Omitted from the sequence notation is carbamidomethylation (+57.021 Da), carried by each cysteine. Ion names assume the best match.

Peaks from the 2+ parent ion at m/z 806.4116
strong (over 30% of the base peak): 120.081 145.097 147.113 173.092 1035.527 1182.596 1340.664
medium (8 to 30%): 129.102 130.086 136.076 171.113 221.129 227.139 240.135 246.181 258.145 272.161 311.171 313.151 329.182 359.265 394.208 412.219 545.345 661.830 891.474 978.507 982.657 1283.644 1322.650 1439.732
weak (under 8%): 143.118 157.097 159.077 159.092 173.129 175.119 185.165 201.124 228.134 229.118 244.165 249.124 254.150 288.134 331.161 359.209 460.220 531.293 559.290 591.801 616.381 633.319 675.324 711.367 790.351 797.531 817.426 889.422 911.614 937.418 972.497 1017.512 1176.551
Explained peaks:
- 147.113: y1
- 246.181: y2
- 359.265: y3
- 545.345: y4
- 616.381: y5
- 891.474: y7
- 978.507: y8
- 1035.527: y9
- 1182.596: y10
- 591.801: y10^2+
- 1283.644: y11
- 1340.664: y12
- 1439.732: y13
- 173.092: b2
- 272.161: b3
- 329.182: b4
- 129.102: y1-H2O
- 130.086: y1-NH3
- 817.426: y6-NH3
- 1017.512: y9-H2O
- 633.319: y11-H2O^2+
- 1322.650: y12-H2O
- 661.830: y12-H2O^2+
- 711.367: y13-H2O^2+
- 254.150: b3-H2O
- 311.171: b4-H2O
- 412.219: b5-H2O
- 559.290: b6-H2O
- 145.097: a2
- 244.165: a3
- 143.118: internal AV-CO
- 157.097: internal VG
- 159.077: internal GT
- 171.113: internal AV
- 221.129: internal TF-CO
- 228.134: internal AVG
- 240.135: internal VGT-H2O
- 249.124: internal TF
- 258.145: internal VGT
- 120.081: F immonium
- 159.092: W immonium
Proposed peptide: TAVGTFGSGW[Dioxidation]AWLVK (confidence 0.90)
Modified residues: dioxidation on W10; Elemental formula: C76H110N18O21; Mass error: -0.4 ppm; Protein: Superoxide dismutase (sodA, Q0KE13); Residues: 114-128; Stretches of unproven order: T1-A2, G9-W10

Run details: Derived from Cupriavidus necator H16. Sample conditions: strain: H16 (DSM 428); genome: GCA_000009285.2; material: whole cells; setting: chemostat steady state; medium: minimal medium, ammonium limitation (fructose carbon source); dilution rate: 0.25 per hour. Enzyme used for proteolysis: trypsin. Peptides were fragmented with HCD and the spectra were recorded on Q Exactive HF.